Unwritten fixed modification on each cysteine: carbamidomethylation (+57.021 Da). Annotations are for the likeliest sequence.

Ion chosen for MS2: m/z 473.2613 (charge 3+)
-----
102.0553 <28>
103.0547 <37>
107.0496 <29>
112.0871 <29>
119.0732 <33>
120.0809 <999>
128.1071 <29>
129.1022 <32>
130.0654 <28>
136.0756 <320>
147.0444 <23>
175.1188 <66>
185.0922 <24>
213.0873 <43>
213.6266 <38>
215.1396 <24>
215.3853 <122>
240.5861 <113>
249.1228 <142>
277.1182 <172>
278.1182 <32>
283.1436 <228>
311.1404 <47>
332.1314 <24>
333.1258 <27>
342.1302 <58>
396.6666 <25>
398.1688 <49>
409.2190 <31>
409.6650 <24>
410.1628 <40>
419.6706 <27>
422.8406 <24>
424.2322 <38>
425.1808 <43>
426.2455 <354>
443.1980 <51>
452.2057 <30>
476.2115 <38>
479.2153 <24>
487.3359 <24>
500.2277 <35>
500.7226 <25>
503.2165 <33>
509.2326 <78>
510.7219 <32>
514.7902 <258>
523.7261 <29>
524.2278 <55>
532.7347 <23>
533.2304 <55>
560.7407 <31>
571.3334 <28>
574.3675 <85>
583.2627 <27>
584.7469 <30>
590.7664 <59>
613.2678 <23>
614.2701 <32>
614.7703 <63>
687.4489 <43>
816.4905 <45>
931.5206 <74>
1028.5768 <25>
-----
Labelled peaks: 102.0553 Imm-E, 112.0871 Imm-R-NH3, 120.0809 Imm-F, 175.1188 y1, 185.0922 internal PD-CO, 213.0873 internal PD, 249.1228 a2, 277.1182 b2, 342.1302 internal PDE, 487.3359 y4, 514.7902 y9++, 571.3334 y10++, 574.3675 y5, 687.4489 y6, 816.4905 y7, 931.5206 y8, 1028.5768 y9
Candidate peptides:
- FEIPDELSALKR | 99%
Modified residues: none | Elemental formula: C64H104N16O20 | Calculated monoisotopic mass: 1416.7613 Da | Precursor error: +0.6 ppm | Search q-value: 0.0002 | Neutral mass: 1416.762 Da

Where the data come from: The peptides come from proteins digested with trypsin. Recorded with HCD fragmentation (instrument: Q Exactive HF-X).